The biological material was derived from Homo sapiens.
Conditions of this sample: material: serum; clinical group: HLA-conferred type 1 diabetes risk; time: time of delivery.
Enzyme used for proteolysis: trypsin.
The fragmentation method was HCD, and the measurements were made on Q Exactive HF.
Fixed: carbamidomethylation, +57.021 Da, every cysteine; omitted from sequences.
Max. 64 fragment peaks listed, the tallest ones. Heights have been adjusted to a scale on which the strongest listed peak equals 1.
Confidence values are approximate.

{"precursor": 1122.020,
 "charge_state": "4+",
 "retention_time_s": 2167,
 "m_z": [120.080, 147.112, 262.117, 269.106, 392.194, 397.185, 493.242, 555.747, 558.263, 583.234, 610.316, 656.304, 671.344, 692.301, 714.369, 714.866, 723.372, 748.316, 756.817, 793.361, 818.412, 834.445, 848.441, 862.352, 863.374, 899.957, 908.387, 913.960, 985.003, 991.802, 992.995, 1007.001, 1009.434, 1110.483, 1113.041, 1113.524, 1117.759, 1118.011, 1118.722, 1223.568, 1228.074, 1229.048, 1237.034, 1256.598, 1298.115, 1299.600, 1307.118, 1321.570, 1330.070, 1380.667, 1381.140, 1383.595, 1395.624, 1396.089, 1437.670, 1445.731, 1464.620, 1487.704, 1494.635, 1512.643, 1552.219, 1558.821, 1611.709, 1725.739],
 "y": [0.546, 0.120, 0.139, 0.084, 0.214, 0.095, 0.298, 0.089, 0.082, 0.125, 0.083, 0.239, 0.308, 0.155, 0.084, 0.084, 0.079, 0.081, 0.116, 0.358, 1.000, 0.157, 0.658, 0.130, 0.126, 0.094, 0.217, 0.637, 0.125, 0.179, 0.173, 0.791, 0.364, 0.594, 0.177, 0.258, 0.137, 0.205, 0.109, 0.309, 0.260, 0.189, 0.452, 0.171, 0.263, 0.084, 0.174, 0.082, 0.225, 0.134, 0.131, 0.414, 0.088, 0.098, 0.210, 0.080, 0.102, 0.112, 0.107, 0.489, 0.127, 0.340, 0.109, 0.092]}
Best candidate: RDTANLFPQTSLTLHMWPDTEGTFNVECLTTDHYTGGMK
Estimated probability: 99%
Calculated monoisotopic mass: 4484.0512 Da
Matched intensity: 85%
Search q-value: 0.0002
Source protein: Ceruloplasmin (CP, P00450)
Residues: 672-710
Precursor neutral mass: 4484.051 Da
Annotation:
818.412: b(7)
1007.001: b(17)^2+
848.441: b(15)^2+
913.960: b(16)^2+
1110.483: y(10)
120.080: imm F
1512.643: y(13)
1237.034: y(22)^2+
1383.595: y(12)
1009.434: y(9)
793.361: y(7)
1558.821: b(14)
1223.568: y(11)
671.344: b(6)
493.242: y(5)
1298.115: b(23)-18^2+
1228.074: b(21)^2+
656.304: y(6)
1330.070: y(23)^2+
908.387: y(8)
392.194: y(4)
1437.670: b(25)^2+
1118.011: precursor-17^4+ isotope
991.802: b(26)^3+
1113.041: b(19)^2+
1307.118: b(23)^2+
1256.598: b(22)^2+
692.301: y(12)^2+
262.117: internal FN
1117.759: precursor-17^4+
1380.667: b(24)^2+
863.374: y(15)^2+
147.112: y(1)
756.817: y(13)^2+
1611.709: y(14)
1494.635: y(13)-18
397.185: y(7)^2+
1725.739: y(15)
555.747: y(10)^2+
714.866: b(13)-18^2+ isotope
714.369: b(13)-18^2+
269.106: internal HM
558.263: b(5)
1321.570: y(23)-17^2+
748.316: y(13)-17^2+
1445.731: b(13)
723.372: b(13)^2+